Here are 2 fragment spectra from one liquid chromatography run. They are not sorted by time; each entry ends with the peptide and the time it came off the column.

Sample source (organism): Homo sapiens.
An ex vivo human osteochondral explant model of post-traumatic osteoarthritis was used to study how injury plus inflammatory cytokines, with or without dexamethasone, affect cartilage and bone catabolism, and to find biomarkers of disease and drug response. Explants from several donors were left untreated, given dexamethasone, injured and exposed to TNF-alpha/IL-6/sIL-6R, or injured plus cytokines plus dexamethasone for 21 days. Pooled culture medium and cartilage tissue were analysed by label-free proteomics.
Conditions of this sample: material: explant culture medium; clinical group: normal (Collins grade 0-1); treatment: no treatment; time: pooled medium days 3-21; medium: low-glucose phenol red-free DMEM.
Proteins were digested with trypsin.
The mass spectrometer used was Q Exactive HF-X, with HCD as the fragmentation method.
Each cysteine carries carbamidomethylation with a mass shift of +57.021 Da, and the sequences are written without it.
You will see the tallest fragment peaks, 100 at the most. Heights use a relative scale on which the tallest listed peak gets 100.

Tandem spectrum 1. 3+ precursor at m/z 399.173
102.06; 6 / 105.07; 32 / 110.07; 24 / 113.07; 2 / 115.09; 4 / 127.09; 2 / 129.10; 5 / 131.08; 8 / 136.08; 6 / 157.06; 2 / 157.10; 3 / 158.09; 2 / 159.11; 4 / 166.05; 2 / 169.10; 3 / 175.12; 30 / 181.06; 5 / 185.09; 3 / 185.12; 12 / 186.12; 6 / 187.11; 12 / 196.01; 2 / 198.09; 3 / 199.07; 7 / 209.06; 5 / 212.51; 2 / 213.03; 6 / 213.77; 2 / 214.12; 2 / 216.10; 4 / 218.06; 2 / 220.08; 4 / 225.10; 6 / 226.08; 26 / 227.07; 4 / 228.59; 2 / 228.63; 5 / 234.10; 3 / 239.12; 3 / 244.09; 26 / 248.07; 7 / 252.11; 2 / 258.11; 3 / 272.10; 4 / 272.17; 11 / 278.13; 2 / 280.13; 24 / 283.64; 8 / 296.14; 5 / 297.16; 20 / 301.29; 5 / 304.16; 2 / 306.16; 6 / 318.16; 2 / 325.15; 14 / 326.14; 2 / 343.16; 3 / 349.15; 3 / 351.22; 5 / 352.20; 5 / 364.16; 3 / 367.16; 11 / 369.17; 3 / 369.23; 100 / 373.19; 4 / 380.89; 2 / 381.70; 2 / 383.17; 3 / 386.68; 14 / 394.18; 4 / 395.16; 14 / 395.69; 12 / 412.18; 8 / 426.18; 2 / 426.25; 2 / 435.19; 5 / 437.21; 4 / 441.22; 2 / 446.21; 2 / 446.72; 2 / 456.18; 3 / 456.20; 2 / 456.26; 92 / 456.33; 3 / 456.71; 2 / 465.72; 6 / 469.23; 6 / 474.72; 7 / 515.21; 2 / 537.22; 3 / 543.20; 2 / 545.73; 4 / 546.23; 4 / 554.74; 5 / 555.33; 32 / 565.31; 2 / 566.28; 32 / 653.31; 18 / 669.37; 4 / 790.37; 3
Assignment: SCGTHSPYMR [0.99]
Labelled peaks:
mz,ion
566.28,y4
175.12,y1
110.07,imm(H)
653.31,y5
386.68,y6-H2O++
395.69,y6++
283.64,y4++
248.07,b2
474.72,y8++
469.23,y3
306.16,y2
465.72,y8-H2O++
136.08,imm(Y)
554.74,y9++
296.14,internal GTH
272.10,b5++
546.23,y9-NH3++
545.73,y9-H2O++
437.21,y7-H2O++
220.08,a2
383.17,internal GTHS
790.37,y6
278.13,internal GTH-H2O
158.09,y1-NH3
543.20,b5
446.21,y7++
515.21,a5
tR = 11.7 min

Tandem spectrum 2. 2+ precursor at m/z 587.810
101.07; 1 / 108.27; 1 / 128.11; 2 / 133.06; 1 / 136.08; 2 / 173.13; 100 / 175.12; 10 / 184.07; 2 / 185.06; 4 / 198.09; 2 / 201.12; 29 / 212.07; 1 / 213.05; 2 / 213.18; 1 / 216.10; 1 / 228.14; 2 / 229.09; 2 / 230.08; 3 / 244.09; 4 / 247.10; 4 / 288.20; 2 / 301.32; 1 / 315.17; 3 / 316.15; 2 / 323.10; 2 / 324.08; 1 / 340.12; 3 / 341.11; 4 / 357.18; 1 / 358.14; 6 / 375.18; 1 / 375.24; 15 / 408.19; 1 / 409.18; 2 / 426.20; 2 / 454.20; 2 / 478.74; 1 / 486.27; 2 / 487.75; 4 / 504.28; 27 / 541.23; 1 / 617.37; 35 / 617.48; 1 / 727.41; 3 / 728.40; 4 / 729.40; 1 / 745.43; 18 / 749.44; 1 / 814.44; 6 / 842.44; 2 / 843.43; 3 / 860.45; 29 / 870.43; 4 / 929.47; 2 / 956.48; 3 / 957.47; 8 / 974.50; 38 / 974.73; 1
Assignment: SLNN[+0.9840]QIESIR [0.99]
Labelled peaks:
mz,ion
173.13,a2
974.50,y8
617.37,y5
860.45,y7
201.12,b2
504.28,y4
745.43,y6
375.24,y3
175.12,y1
957.47,y8-NH3
358.14,internal NN[+0.9840]Q
244.09,internal N[+0.9840]Q
487.75,y8++
728.40,y6-NH3
956.48,y8-H2O
230.08,internal NN[+0.9840]
315.17,b3
843.43,y7-NH3
727.41,y6-H2O
228.14,internal LN
288.20,y2
486.27,y4-H2O
842.44,y7-H2O
101.07,imm(Q)
541.23,b5-NH3
216.10,internal N[+0.9840]Q-CO
478.74,y8-H2O++
357.18,internal N[+0.9840]QI
tR = 22.0 min